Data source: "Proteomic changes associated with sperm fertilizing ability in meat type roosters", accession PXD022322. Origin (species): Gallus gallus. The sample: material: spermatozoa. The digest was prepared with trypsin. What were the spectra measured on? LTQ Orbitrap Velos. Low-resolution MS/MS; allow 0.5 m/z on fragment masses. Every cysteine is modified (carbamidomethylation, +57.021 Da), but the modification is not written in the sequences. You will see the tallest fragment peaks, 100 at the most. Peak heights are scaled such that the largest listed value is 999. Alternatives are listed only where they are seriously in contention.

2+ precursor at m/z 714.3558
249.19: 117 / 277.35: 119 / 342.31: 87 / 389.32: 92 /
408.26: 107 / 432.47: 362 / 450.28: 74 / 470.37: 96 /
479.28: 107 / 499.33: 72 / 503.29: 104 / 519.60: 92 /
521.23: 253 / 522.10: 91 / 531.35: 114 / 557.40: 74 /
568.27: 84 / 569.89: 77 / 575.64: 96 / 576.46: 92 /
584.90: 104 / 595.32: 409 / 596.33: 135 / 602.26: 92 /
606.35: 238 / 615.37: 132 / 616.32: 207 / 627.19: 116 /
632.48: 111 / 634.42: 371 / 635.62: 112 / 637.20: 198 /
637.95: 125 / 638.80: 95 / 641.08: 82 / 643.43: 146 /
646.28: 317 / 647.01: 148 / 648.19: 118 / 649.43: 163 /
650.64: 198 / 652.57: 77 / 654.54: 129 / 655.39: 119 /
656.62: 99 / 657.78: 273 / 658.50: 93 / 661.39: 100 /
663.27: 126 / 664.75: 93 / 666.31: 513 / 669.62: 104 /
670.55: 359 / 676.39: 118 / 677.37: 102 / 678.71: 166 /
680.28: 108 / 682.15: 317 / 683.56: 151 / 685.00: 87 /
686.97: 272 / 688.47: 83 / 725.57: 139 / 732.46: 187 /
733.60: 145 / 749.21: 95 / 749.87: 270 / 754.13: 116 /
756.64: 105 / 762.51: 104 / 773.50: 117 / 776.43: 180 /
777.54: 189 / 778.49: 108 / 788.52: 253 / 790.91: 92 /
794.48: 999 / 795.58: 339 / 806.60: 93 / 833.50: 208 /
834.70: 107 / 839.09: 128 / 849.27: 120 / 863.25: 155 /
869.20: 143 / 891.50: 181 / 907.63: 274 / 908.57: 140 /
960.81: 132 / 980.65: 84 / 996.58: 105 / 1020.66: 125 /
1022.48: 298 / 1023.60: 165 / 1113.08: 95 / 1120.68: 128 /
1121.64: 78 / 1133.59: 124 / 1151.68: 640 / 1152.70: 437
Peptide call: IYEDIQAYDVAK - 99%
Chemical formula: C65H98N14O22; Matched intensity: 39%; Protein: Dynein axonemal heavy chain 10 (DNAH10, A0A8V1A6M2); Protein positions: 2874-2885; Organism: Gallus gallus
Peak assignments: 432.47: y4 | 595.32: y5 | 666.31: y6 | 794.48: y7 | 907.63: y8 | 1022.48: y9 | 1151.68: y10 | 277.35: b2 | 521.23: b4 | 634.42: b5 | 762.51: b6 | 833.50: b7 | 996.58: b8 | 503.29: b4-H2O | 616.32: b5-H2O | 249.19: a2 | 606.35: a5 | 522.10: b4 isotope | 596.33: y5 isotope | 795.58: y7 isotope | 908.57: y8 isotope | 1023.60: y9 isotope | 1152.70: y10 isotope